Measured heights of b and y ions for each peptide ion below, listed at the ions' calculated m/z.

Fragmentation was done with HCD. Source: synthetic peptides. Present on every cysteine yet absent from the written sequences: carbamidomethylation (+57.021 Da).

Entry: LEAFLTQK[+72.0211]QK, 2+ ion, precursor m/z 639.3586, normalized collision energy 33
147.113|7 = y1+
243.134|100 = b2+
275.171|8 = y2+
314.171|45 = b3+
409.243|3 = y6++
461.239|7 = b4+
475.287|34 = y3+
482.777|1 = y7++
574.324|1 = b5+
603.346|20 = y4+
675.371|1 = b6+
704.394|87 = y5+
817.478|67 = y6+
964.546|44 = y7+
1003.546|1 = b8+
1035.583|71 = y8+
1131.604|1 = b9+
1164.626|12 = y9+

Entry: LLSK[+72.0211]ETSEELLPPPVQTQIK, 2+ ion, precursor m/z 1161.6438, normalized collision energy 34
147.113|4 = y1+
260.197|3 = y2+
489.303|4 = y4+
643.366|6 = b5+
813.483|12 = y7+
910.536|39 = y8+
1007.588|100 = y9+
1048.560|29 = y18++
1089.531|6 = b9+
1233.757|5 = y11+

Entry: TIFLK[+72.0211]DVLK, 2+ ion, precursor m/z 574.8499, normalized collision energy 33
147.113|17 = y1+
215.139|36 = b2+
260.197|7 = y2+
359.265|7 = y3+
362.207|5 = b3+
394.250|3 = y6++
467.784|7 = y7++
474.292|14 = y4+
475.292|5 = b4+
674.408|33 = y5+
675.408|7 = b5+
787.492|26 = y6+
934.561|100 = y7+

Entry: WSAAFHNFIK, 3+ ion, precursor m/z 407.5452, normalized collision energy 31
147.113|9 = y1+
260.197|2 = y2+
261.158|1 = y4++
329.687|1 = y5++
345.156|1 = b3+
403.221|1 = y6++
407.265|100 = y3+
438.740|2 = y7++
474.259|1 = y8++
481.219|1 = b8++
517.775|1 = y9++
521.308|2 = y4+
537.761|1 = b9++
563.261|1 = b5+
658.367|1 = y5+
805.436|1 = y6+
876.473|1 = y7+

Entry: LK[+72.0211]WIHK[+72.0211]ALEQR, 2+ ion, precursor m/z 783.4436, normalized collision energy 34
175.119|33 = y1+
303.178|34 = y2+
314.207|62 = b2+
432.220|6 = y3+
477.262|20 = y7++
500.287|34 = b3+
616.341|34 = y5+
626.844|12 = y9++
726.902|18 = y10++
750.430|7 = b5+
816.457|48 = y6+
953.516|100 = y7+
1021.583|9 = b7+
1066.600|36 = y8+
1252.680|61 = y9+

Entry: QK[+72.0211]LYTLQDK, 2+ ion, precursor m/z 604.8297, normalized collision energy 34
147.113|62 = y1+
262.140|62 = y2+
329.182|29 = b2+
390.198|34 = y3+
442.266|10 = b3+
503.282|37 = y4+
604.330|81 = y5+
605.329|49 = b4+
767.393|96 = y6+
880.477|100 = y7+
1080.594|11 = y8+

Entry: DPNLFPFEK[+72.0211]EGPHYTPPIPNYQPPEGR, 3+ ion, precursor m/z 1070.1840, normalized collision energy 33
175.119|12 = y1+
213.087|28 = b2+
232.140|13 = y2+
327.130|93 = b3+
440.214|73 = b4+
458.236|8 = y4+
529.257|5 = y9++
555.289|80 = y5+
587.282|30 = b5+
682.852|17 = y12++
683.347|21 = y6+
684.335|4 = b6+
846.410|8 = y7+
960.446|6 = b8+
960.453|6 = y8+
960.474|6 = y17++
1057.506|74 = y9+
1125.049|5 = b19++
1125.053|5 = y19++
1263.602|4 = b21++
1267.643|15 = y11+
1311.635|35 = y22++
1364.696|100 = y12+
1385.169|15 = y23++
1465.743|33 = y13+
1628.807|10 = y14+
1862.918|5 = y16+
1919.940|5 = y17+